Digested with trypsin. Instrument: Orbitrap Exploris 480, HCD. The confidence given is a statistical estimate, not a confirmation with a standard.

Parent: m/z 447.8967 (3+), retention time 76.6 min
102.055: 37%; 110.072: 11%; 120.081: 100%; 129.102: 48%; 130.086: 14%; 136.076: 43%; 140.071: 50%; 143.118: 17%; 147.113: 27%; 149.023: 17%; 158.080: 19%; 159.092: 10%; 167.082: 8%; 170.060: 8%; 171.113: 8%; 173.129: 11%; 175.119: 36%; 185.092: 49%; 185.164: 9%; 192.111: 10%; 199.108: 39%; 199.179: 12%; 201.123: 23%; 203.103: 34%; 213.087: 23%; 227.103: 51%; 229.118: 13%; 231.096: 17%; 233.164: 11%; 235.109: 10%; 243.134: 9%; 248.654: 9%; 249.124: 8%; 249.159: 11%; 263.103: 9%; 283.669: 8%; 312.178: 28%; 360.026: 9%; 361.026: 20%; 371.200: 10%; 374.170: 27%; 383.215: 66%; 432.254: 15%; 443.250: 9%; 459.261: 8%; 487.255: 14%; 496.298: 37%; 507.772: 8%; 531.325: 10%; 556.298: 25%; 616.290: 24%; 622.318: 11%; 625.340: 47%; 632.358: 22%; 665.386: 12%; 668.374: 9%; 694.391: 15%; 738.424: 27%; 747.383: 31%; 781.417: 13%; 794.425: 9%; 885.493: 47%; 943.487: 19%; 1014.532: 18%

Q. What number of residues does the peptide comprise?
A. Residues: 11.

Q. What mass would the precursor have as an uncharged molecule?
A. Neutral mass: 1340.668 Da; formula: (m/z − 1.00728) × 3.

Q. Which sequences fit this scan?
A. ETPEFLEIAHR
Confidence in the match: high

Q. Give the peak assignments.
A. 120.081 is F immonium, 383.215 is y3, 227.103 is internal-PE, 885.493 is y7, 625.340 is y5, 199.108 is internal-TP, 496.298 is y4, 102.055 is a1, 175.119 is y1, 203.103 is a2, 312.178 is y2, 374.170 is internal-PEF, 738.424 is y6, 556.298 is y9++, 213.087 is b2-H2O, 1014.532 is y8, 231.096 is b2, 487.255 is internal-PEFL, 110.072 is H immonium, 192.111 is y3++, 371.200 is y9+++, 243.134 is internal-LE, 248.654 is y4++, 443.250 is y7++, 507.772 is y8++, 171.113 is internal-TP-CO